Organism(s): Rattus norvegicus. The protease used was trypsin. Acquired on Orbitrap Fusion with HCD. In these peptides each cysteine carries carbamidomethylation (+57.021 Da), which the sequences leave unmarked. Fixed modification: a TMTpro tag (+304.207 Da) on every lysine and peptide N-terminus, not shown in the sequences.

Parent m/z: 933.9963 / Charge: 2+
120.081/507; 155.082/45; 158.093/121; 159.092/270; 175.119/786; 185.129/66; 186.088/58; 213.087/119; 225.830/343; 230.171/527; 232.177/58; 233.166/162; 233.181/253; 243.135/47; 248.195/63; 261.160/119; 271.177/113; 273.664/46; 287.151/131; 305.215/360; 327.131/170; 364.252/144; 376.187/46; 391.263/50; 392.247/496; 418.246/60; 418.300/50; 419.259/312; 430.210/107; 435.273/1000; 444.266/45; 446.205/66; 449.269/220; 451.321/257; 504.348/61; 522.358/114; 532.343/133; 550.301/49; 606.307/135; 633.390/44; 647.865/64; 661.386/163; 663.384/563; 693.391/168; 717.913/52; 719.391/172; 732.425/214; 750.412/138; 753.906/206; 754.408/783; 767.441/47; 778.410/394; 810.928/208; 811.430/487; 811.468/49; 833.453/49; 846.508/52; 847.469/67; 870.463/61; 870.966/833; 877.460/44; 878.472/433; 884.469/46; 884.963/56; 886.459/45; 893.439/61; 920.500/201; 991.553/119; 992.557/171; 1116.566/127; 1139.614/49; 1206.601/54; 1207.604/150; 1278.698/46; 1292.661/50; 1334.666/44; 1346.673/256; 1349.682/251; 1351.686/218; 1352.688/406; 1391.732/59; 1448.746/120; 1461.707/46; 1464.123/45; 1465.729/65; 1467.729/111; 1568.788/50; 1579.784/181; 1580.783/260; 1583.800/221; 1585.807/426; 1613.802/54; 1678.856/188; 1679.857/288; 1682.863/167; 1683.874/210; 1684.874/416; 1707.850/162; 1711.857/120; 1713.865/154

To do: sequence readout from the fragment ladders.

Precursor m/z = 933.9963, charge = 2+, neutral mass = 1865.978 Da.

The y-ion series, read from the C-terminus, with a start of 19.018 (water plus a proton):
y1 175.119: +156.101 = R
y3 435.273: +260.154 = possibly F + L/I (order not shown)
y4 550.301: +115.028 = D
y5 663.384: +113.083 = L/I
y6 778.410: +115.026 = D
y7 893.439: +115.029 = D
y 1206.601: +313.162 = a gap that this step does not resolve
Gap between the last y ion and the whole peptide (MH+): 660.38 = a gap that this step does not resolve

The b series goes from the N-terminus, and its starting value is a proton (1.007):
b1 419.259: +418.252 = N with the terminal +304.21
b2 532.343: +113.084 = L/I
b3 661.386: +129.043 = E
b4 732.425: +71.039 = A
b 1579.784: +847.359 = a gap that this step does not resolve
Interval from the last b ion to the full peptide (MH+ less H2O): 269.19 = possibly L/I + R (order not shown)

Given the precursor mass, the b ion at 732.425 and the y ion at 893.439 break bonds that are 242.13 apart: possibly E + L/I (order not shown)
Given the precursor mass, the b ion at 1579.784 and the y ion at 435.273 break bonds that are 147.06 apart: F
Given the precursor mass, the b ion at 1579.784 and the y ion at 175.119 break bonds that are 113.09 apart: L/I

From these steps alone: NLEA[gap 242.13]DDLDFLR. Mass does not tell L from I, so L stands for either.

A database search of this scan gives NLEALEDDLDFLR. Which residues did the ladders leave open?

242.13 Da is LE, whose residues add up to 242.127.
The whole peptide comes to 1865.970 Da, against 1865.978 measured.

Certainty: very strong, 99%
Annotated peaks:
120.081 → imm(F)
158.093 → y1-NH3
175.119 → y1
271.177 → y2-NH3
305.215 → whole tag
376.187 → LDF internal
391.263 → a1
418.246 → y3-NH3
419.259 → b1
435.273 → y3
504.348 → a2
532.343 → b2
550.301 → y4
633.390 → a3
661.386 → b3
663.384 → y5
732.425 → b4
778.410 → y6
893.439 → y7
1206.601 → y10
1579.784 → b11
1580.783 → b11 isotope